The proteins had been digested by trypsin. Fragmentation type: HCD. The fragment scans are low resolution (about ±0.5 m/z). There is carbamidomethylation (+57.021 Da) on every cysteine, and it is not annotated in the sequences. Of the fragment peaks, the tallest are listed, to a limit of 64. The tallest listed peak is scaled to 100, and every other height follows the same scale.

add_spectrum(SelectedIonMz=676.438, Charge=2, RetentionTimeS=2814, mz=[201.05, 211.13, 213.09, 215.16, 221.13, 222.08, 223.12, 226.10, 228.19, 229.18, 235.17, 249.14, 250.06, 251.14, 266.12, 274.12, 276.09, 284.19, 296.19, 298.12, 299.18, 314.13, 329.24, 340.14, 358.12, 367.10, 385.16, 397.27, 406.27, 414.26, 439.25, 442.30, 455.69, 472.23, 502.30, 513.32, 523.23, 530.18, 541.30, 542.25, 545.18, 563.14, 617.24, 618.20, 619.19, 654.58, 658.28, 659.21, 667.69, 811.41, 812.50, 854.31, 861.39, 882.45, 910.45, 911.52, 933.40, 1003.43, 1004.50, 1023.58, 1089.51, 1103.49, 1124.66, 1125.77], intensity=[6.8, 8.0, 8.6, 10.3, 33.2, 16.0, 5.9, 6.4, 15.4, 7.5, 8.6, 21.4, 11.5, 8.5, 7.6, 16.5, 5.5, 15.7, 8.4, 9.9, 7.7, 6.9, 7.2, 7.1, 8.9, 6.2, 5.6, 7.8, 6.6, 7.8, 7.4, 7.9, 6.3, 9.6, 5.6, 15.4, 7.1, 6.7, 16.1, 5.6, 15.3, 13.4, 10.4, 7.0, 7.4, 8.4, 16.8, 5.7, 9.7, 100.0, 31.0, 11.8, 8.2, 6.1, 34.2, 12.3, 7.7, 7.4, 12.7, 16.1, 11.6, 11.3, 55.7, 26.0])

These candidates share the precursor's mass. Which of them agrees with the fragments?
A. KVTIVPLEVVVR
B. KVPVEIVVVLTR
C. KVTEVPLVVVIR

The answer is A. Compare the matched b and y ions: 14 for A, 4 for B and 6 for C.

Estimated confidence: 99%
Marked peaks: 211.13: b2-NH3, 228.19: b2, 274.12: y2, 329.24: b3, 358.12: y6(2+), 406.27: y7(2+), 414.26: a4, 442.30: b4, 455.69: y8(2+), 472.23: y4, 513.32: a5, 523.23: b5-H2O, 541.30: b5, 542.25: b5 iso1, 667.69: precursor-H2O(2+), 811.41: y7, 812.50: y7 iso1, 910.45: y8, 911.52: y8 iso1, 1023.58: y9, 1124.66: y10, 1125.77: y10 iso1